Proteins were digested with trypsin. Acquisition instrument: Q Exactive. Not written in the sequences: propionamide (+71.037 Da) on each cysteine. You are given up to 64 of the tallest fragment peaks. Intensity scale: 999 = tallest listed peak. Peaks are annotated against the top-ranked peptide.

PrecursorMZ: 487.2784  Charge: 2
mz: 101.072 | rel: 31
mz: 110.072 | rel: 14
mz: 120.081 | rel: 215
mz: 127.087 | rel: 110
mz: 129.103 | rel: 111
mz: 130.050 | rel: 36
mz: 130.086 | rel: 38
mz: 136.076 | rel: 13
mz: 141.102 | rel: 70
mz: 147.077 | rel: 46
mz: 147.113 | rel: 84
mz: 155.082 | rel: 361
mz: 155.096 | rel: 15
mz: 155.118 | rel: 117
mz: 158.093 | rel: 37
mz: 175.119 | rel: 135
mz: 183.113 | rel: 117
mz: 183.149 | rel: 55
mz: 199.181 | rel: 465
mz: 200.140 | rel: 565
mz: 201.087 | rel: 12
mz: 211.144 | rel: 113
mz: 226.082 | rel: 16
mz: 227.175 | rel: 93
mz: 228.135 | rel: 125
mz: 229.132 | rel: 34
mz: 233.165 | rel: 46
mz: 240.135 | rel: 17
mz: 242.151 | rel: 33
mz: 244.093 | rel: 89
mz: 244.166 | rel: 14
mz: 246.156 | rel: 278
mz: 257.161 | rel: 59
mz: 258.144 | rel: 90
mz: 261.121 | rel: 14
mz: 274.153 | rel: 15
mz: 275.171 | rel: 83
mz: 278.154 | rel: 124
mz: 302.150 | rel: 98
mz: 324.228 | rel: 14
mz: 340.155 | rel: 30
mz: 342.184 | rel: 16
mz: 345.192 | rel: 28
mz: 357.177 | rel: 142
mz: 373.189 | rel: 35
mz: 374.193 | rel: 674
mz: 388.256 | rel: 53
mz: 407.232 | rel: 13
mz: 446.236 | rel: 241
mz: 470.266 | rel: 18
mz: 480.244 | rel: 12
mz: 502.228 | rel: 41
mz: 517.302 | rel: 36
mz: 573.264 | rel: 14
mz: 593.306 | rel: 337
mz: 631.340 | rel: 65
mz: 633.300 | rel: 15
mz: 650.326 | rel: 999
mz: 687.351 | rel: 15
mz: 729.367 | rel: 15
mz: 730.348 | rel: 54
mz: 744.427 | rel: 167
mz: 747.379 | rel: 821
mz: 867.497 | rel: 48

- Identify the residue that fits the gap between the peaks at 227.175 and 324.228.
  Subtraction gives 97.053, which matches the residue mass of proline (P) (97.053).

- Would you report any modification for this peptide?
  Nope.

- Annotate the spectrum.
  175.119  y1
246.156  y2
446.236  y4
593.306  y5
650.326  y6
747.379  y7
374.193  y7++
227.175  b2
324.228  b3
158.093  y1-NH3
229.132  y2-NH3
633.300  y6-NH3
729.367  y7-H2O
730.348  y7-NH3
199.181  a2
127.087  int(PG-CO)
155.082  int(PG)
183.149  int(LP-CO)
201.087  int(AE)
211.144  int(LP)
302.150  int(PGF)
373.189  int(PGFA)
502.228  int(PGFAE)
573.264  int(PGFAEA)
120.081  immonium F

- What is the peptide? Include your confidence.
  LLPGFAEAR, 99%

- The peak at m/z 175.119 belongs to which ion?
  m/z 175.119 represents y1, namely the last residue (R), charge 1+.

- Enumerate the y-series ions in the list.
  y1, y2, y4, y5, y6 and y7.

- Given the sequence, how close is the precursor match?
  The m/z should be 487.2769 in theory, so the error is +3.1 ppm.

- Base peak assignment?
  m/z 650.326 corresponds to y6, i.e. the last 6 residues (GFAEAR), charge 1+.